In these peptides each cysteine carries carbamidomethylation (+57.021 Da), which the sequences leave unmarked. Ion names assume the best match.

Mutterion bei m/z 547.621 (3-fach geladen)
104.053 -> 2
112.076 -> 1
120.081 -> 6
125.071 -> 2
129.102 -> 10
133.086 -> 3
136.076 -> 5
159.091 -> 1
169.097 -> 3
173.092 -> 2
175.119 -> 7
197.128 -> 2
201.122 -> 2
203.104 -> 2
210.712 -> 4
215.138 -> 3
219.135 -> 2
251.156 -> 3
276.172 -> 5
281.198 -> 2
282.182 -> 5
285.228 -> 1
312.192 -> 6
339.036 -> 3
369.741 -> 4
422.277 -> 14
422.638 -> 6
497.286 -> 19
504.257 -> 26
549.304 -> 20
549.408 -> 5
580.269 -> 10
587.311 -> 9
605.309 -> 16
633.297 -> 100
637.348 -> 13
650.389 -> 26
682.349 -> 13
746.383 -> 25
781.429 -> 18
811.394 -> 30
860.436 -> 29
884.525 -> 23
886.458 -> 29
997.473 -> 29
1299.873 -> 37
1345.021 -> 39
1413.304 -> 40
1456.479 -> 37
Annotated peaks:
ion	m/z
y3	422.28
y5	650.39
y6	781.43
b4	504.26
b5	633.30
b6	746.38
y1-H2O	129.10
a5	605.31
imm. M	104.05
imm. F	120.08
Proposed peptide: ARFEELNMDLFKK - secure
Modifications: none
Formula: C74H117N19O21S
Calculated monoisotopic mass: 1639.8392 Da
Explained intensity: 35%

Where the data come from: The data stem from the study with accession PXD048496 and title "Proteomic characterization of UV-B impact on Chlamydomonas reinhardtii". Organism: Chlamydomonas reinhardtii. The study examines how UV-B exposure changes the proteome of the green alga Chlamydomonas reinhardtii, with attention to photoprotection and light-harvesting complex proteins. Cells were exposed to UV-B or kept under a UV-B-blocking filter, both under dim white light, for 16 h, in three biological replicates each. Recorded for this sample: material: cells, membrane-enriched pellet; treatment: UV-B; time: 16 h; medium: High Salt Medium. Peptides were generated by digestion with trypsin. The instrument in this experiment was Q Exactive HF.